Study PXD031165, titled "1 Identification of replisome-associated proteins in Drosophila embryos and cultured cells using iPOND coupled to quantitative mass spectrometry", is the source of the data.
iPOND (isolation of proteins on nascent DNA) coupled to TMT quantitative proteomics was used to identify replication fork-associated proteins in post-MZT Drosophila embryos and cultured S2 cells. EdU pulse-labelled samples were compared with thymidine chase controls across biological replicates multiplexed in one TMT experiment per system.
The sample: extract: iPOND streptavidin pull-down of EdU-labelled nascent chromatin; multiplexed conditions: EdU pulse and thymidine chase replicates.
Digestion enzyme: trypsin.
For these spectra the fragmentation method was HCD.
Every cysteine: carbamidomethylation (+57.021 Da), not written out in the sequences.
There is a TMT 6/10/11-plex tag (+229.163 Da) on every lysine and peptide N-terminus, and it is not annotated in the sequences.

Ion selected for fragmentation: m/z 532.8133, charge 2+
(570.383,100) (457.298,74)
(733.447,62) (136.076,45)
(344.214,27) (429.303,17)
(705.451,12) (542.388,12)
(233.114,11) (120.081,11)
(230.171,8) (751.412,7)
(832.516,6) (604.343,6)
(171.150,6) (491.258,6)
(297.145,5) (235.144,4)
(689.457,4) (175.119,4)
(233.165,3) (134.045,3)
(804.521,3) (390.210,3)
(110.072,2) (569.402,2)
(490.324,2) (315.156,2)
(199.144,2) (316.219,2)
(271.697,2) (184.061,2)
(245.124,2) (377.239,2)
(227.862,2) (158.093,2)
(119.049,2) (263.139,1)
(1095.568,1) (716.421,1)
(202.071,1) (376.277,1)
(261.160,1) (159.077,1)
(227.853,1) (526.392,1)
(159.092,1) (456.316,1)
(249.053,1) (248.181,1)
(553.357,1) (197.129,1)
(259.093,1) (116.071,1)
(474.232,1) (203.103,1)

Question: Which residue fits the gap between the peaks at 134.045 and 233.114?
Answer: A gap of 99.069 fits valine (V), residue mass 99.068.

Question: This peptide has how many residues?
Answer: Residue count: 7.

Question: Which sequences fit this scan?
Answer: NLIYVVD (very high)

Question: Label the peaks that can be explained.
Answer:
  570.383 b3
  457.298 b2
  733.447 b4
  136.076 imm Y
  344.214 b1
  429.303 a2
  705.451 a4
  542.388 a3
  233.114 y2
  230.171 whole tag
  832.516 b5
  171.150 int(VV-CO)
  235.144 int(YV-CO)
  134.045 y1
  804.521 a5
  199.144 int(VV)
  316.219 a1
  263.139 int(YV)
  716.421 b4-NH3
  553.357 b3-NH3